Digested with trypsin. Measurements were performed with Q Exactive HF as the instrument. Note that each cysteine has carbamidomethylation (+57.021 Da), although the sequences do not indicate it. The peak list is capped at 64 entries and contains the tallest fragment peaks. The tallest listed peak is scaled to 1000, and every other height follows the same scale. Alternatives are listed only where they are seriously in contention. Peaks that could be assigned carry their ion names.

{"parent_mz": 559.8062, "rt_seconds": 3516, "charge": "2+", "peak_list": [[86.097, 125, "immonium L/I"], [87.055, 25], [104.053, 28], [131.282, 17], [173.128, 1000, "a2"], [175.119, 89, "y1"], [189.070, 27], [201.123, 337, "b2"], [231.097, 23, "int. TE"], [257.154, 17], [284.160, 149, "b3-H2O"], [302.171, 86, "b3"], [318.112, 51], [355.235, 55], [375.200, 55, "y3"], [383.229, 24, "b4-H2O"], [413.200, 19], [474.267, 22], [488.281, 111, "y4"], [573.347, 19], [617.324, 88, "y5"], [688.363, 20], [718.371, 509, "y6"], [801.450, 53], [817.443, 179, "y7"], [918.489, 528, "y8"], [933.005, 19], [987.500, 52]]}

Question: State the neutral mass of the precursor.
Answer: Applying (m/z − 1.00728) × 2 yields 1117.598 Da.

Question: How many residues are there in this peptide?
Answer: Number of residues: 10.

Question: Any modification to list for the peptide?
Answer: None to report.

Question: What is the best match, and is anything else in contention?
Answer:
#1 SITVTELAER (99%)

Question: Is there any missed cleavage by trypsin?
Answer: Zero.

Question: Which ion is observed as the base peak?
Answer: The ion at m/z 173.128 is a2, corresponding to the first 2 residues (SI), charge 1+, minus CO.

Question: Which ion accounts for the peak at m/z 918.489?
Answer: The annotation at m/z 918.489 is y8, which stands for the last 8 residues (TVTELAER), charge 1+.

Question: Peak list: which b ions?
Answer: b2 and b3.